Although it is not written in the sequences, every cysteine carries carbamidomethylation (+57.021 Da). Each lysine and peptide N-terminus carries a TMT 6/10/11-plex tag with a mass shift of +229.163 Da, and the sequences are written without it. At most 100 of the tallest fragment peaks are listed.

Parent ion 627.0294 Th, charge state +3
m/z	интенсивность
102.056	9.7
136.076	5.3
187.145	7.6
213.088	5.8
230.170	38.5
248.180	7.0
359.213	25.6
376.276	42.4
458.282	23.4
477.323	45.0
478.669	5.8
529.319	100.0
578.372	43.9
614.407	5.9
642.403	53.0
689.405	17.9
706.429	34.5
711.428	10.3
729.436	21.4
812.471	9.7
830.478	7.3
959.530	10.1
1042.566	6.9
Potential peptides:
#1 EVAISTETIQTTK, probability 99%
Elemental formula: C76[13C]8H145N17[15N]2O28
Calculated monoisotopic mass: 1878.0716 Da
Matched intensity: 94%
Bond coverage: 11 of 12
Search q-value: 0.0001
From protein: Keratin 94 (krt94, Q05AL9)
Position in protein: 297-309
Observed mass: 1878.066 Da
Stretches of unproven order: T8-I9
Peak assignments:
- y1, 376.276
- y2, 477.323
- y3, 578.372
- y4, 706.429
- b1, 359.213
- b2, 458.282
- b3, 529.319
- b4, 642.403
- b5, 729.436
- b6, 830.478
- b7, 959.530
- y4-17, 689.405
- b5-18, 711.428
- b6-18, 812.471
- b8-18, 1042.566
- a4, 614.407
- E immonium, 102.056
- intact tag, 230.170

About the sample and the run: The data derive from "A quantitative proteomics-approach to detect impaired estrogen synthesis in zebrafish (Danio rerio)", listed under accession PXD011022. The sample was taken from Danio rerio. Conditions of this sample: material: liver; time: 21 days exposure. Protease used: trypsin. These spectra were measured on Q Exactive.